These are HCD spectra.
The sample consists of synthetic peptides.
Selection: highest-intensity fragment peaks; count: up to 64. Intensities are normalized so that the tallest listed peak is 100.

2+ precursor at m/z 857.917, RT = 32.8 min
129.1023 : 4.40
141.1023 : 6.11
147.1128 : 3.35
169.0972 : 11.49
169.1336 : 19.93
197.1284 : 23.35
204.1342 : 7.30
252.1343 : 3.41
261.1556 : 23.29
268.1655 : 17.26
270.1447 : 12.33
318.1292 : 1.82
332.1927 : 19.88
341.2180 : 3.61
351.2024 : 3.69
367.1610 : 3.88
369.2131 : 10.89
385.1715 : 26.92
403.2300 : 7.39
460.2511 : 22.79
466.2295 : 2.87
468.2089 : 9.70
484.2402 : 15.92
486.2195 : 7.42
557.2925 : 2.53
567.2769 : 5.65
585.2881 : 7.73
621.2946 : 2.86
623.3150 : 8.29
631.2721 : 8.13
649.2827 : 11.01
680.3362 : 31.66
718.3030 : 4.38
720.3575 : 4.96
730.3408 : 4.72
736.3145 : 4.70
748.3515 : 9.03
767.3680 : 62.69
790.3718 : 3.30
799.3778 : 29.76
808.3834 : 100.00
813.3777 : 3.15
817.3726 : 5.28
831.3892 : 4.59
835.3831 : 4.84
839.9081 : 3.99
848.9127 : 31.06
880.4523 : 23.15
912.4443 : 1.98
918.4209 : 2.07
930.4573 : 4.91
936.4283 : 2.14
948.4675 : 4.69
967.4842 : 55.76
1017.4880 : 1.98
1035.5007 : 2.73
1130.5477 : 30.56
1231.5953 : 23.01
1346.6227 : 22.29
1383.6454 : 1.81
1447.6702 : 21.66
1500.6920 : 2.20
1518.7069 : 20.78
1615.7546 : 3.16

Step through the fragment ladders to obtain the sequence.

The precursor ion (m/z 857.917, charge 2+) has a neutral mass of 1713.819 Da.

y fragments, read from the C-terminus, starting with one water and one proton (19.018):
y1 147.1128: +128.0950 = K
y2 204.1342: +57.0214 = G
y3 261.1556: +57.0214 = G
y4 332.1927: +71.0371 = A
y5 403.2300: +71.0373 = A
y6 460.2511: +57.0211 = G
y7 623.3150: +163.0639 = Y
y8 680.3362: +57.0212 = G
y9 767.3680: +87.0318 = S
y10 880.4523: +113.0843 = L/I
y11 967.4842: +87.0319 = S
y12 1130.5477: +163.0635 = Y
y13 1231.5953: +101.0476 = T
y14 1346.6227: +115.0274 = D
y15 1447.6702: +101.0475 = T
y16 1518.7069: +71.0367 = A
y17 1615.7546: +97.0477 = P
MH+ - last y ion: 99.07 = V

b series read N-terminus first; origin at a proton (1.007):
b2 197.1284: +196.1211 = maybe P + V; order not shown
b3 268.1655: +71.0371 = A
b4 369.2131: +101.0476 = T
b5 484.2402: +115.0271 = D
b6 585.2881: +101.0479 = T
b7 748.3515: +163.0634 = Y
b8 835.3831: +87.0316 = S
b9 948.4675: +113.0844 = L/I
b10 1035.5007: +87.0332 = S
b(n) 1383.6454: +348.1447 = a gap (residues unknown)

The spectrum matches VPATDTYSISGYGAAGGK, whose calculated mass is 1713.821 Da. Telling L from I takes more than these masses.

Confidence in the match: 99%
Peak annotations:
- y17++, 808.3834
- y9, 767.3680
- y11, 967.4842
- y8, 680.3362
- p-H2O++, 848.9127
- y12, 1130.5477
- y17-H2O++, 799.3778
- int PATD, 385.1715
- b2, 197.1284
- y3, 261.1556
- y10, 880.4523
- y13, 1231.5953
- y6, 460.2511
- y14, 1346.6227
- y15, 1447.6702
- y16, 1518.7069
- a2, 169.1336
- y4, 332.1927
- b3, 268.1655
- b5, 484.2402
- int PAT, 270.1447
- int PA, 169.0972
- int PATDTY, 649.2827
- b4, 369.2131
- b7, 748.3515
- y7, 623.3150
- b6, 585.2881
- int PATDT, 486.2195
- y5, 403.2300
- y2, 204.1342
- int PA-CO, 141.1023
- b6-H2O, 567.2769
- b8-H2O, 817.3726
- a7, 720.3575
- b9-H2O, 930.4573
- b8, 835.3831
- b7-H2O, 730.3408
- b9, 948.4675
- y1-H2O, 129.1023
- b4-H2O, 351.2024
- a4, 341.2180
- int PAT-H2O, 252.1343
- y1, 147.1128
- y17, 1615.7546
- b5-H2O, 466.2295
- b10, 1035.5007
- a6, 557.2925
- y16-H2O, 1500.6920
- b10-H2O, 1017.4880
- int TDT, 318.1292
- b14, 1383.6454